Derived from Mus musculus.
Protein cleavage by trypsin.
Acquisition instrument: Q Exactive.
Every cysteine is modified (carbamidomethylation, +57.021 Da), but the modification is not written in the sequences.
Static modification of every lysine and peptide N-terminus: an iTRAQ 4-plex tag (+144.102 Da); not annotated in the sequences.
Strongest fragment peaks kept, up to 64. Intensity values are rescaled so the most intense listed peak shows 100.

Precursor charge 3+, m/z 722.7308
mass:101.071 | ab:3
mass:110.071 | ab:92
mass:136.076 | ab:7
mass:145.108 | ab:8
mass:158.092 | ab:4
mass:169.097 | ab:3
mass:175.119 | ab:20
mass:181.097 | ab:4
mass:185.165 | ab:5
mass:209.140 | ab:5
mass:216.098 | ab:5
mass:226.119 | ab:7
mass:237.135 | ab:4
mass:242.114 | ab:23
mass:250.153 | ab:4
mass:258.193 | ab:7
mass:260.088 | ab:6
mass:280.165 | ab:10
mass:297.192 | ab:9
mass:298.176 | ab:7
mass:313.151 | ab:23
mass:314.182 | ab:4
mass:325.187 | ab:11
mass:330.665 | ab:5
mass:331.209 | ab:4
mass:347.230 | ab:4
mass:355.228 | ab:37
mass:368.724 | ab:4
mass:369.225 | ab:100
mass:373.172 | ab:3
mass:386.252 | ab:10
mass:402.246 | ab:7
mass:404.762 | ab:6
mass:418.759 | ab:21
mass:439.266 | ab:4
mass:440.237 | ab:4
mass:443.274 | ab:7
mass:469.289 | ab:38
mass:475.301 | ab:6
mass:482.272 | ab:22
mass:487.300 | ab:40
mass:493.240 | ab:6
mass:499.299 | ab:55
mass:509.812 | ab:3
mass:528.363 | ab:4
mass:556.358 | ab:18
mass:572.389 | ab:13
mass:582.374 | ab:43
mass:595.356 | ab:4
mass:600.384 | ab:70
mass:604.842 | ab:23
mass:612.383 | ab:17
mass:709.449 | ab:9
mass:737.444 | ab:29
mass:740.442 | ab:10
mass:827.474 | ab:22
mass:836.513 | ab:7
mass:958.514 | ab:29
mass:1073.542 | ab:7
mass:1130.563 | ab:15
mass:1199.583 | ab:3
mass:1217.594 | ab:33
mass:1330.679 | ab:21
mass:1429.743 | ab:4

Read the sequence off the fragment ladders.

The precursor ion at m/z 722.7308 carries charge 3+, so its neutral mass is 2165.171 Da.

Stepping through the y ions from the C-terminus, beginning from water plus a proton (19.018):
y1 175.119: +156.101 = R
y ion 331.209: +156.090 = tentatively R, or G + V, order unknown
y ion 402.246: +71.037 = A
y ion 499.299: +97.053 = P
y ion 612.383: +113.084 = L/I
y ion 740.442: +128.059 = Q
y ion 827.474: +87.032 = S
y ion 958.514: +131.040 = M
y ion 1073.542: +115.028 = D
y ion 1130.563: +57.021 = G
y ion 1217.594: +87.031 = S
y ion 1330.679: +113.085 = L/I
y ion 1429.743: +99.064 = V
From the last y ion up to MH+: 736.43 = an unread stretch

b series, read from the N-terminus, beginning at a proton (1.007):
b1 258.193: +257.186 = L/I with the terminal +144.10
b2 386.252: +128.059 = Q
b3 487.300: +101.048 = T
b4 600.384: +113.084 = L/I
b5 737.444: +137.060 = H
b6 836.513: +99.069 = V

Sequence with mass gaps: LQTLHVLSGDMSQLPA<gap 156.090>R. Read L as L or I.

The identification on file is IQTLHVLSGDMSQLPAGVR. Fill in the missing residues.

GV accounts for the 156.090 gap (calc. 156.090).
Total: 2165.175 Da calculated, 2165.171 Da from the precursor.

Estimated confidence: confident, 99%
Explained peaks: {"175.119": "y(1)+", "331.209": "y(3)+", "402.246": "y(4)+", "499.299": "y(5)+", "250.153": "y(5)++", "612.383": "y(6)+", "740.442": "y(7)+", "827.474": "y(8)+", "958.514": "y(9)+", "1073.542": "y(10)+", "1130.563": "y(11)+", "1217.594": "y(12)+", "1330.679": "y(13)+", "1429.743": "y(14)+", "258.193": "b(1)+", "386.252": "b(2)+", "487.300": "b(3)+", "600.384": "b(4)+", "737.444": "b(5)+", "369.225": "b(5)++", "836.513": "b(6)+", "418.759": "b(6)++", "475.301": "b(7)++", "604.842": "b(10)++", "158.092": "y(1)-NH3+", "314.182": "y(3)-NH3+", "482.272": "y(5)-NH3+", "595.356": "y(6)-NH3+", "1199.583": "y(12)-H2O+", "469.289": "b(3)-H2O+", "582.374": "b(4)-H2O+", "509.812": "b(8)-H2O++", "572.389": "a(4)+", "709.449": "a(5)+", "169.097": "int. PA", "209.140": "int. HV-CO", "216.098": "int. SQ", "226.119": "int. PAG", "237.135": "int. HV", "260.088": "int. SGD", "325.187": "int. PAGV", "373.172": "int. LSGD", "101.071": "imm Q", "110.071": "imm H", "145.108": "cleaved tag"}